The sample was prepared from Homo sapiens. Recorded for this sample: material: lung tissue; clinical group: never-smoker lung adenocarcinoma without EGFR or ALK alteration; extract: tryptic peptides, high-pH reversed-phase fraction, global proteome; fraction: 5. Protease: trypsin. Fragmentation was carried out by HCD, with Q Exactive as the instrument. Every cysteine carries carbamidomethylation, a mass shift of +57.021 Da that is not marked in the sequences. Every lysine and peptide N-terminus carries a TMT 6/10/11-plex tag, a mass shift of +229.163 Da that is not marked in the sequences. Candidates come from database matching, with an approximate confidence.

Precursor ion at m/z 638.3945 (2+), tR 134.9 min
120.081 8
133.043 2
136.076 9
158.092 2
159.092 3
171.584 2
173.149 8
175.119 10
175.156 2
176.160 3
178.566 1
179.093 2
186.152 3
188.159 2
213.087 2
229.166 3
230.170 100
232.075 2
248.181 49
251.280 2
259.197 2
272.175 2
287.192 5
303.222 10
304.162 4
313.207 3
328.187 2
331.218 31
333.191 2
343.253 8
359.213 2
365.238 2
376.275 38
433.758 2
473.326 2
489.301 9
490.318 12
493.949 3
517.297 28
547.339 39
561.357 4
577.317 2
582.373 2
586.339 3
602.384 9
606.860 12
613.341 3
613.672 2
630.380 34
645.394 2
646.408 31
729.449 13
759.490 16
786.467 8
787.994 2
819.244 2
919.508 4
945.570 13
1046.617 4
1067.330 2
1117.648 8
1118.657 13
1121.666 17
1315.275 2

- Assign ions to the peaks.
  - y1 +K, 376.275
- y2 +N, 490.318
- y3 +G, 547.339
- y4 +V, 646.408
- y5 +L, 759.490
- y6 +W, 945.570
- b1 +T, 331.218
- b2 +W, 517.297
- b3 +L, 630.380
- b4 +V, 729.449
- b5 +G, 786.467
- a1, 303.222
- a2, 489.301
- a3, 602.384
- Imm-W, 159.092
- tag ion, 230.170

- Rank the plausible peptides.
  TWLVGNK
Confidence: 0.99

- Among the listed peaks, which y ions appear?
  y1, y2, y3, y4, y5 and y6.

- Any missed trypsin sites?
  No, none.